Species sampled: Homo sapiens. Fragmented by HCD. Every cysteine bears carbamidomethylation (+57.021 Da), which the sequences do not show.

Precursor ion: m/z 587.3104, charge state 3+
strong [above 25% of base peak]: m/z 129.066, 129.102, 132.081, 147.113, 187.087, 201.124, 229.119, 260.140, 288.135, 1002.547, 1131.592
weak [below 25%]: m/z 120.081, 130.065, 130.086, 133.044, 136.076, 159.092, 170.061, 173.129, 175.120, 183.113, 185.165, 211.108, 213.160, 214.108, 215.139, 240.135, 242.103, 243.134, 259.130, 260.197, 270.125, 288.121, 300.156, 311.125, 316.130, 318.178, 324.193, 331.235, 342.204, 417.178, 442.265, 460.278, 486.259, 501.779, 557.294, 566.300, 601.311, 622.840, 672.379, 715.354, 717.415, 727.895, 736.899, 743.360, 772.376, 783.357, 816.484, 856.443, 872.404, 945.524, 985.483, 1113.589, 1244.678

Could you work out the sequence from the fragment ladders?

The precursor has m/z 587.3104 and charge 3+, which gives a neutral mass of 1758.909 Da.

y ions, from the C-terminus, starting at water plus a proton (19.018):
y1 147.113: +128.095 = K
y2 260.197: +113.084 = L/I
y3 331.235: +71.038 = A
y4 460.278: +129.043 = E
y6 717.415: +257.137 = a gap that may be E + K, or R + T (this step gives no order)
y7 816.484: +99.069 = V
y8 945.524: +129.040 = E
y9 1002.547: +57.023 = G
y10 1131.592: +129.045 = E
y11 1244.678: +113.086 = L/I
Whole peptide (MH+) minus the last y ion: 515.24 = a gap (residues unknown)

b-ion series, N-terminus onward, starting at 1.007 (a proton):
b2 288.135: +287.128 = a gap that may be M + R, or T + W (this step gives no order)
b3 417.178: +129.043 = E

Given the precursor mass, the b ion at 417.178 and the y ion at 1244.678 break bonds that are 99.07 apart: V

The steps fix (287.128 Da)EVLEGEV(257.137 Da)EALK, where a mass stands for residues that they leave open. L stands for leucine or isoleucine, which have the same mass.

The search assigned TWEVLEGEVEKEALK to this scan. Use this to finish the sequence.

TW accounts for the 287.128 gap (calc. 287.127).
EK accounts for the 257.137 gap (calc. 257.138).
Whole peptide: calculated 1758.904 Da, measured 1758.909.

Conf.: very strong
Ions assigned: 129.102 (y1-H2O+) | 130.086 (y1-NH3+) | 147.113 (y1+) | 159.092 (imm. W) | 185.165 (int(VL-CO)) | 201.124 (int(EV-CO)) | 211.108 (int(EV-H2O)) | 213.160 (int(VL)) | 215.139 (int(LE-CO)) | 229.119 (int(EV)) | 243.134 (int(LE)) | 260.140 (a2+) | 260.197 (y2+) | 270.125 (b2-H2O+) | 288.135 (b2+) | 300.156 (int(LEG)) | 316.130 (int(WE)) | 324.193 (int(EVL-H2O)) | 331.235 (y3+) | 342.204 (int(EVL)) | 417.178 (b3+) | 442.265 (y4-H2O+) | 460.278 (y4+) | 486.259 (int(EVEK)) | 501.779 (y9++) | 557.294 (y10-H2O++) | 566.300 (y10++) | 622.840 (y11++) | 672.379 (y12++) | 715.354 (b12++) | 717.415 (y6+) | 727.895 (y13-H2O++) | 736.899 (y13++) | 816.484 (y7+) | 945.524 (y8+) | 1002.547 (y9+) | 1113.589 (y10-H2O+) | 1131.592 (y10+) | 1244.678 (y11+)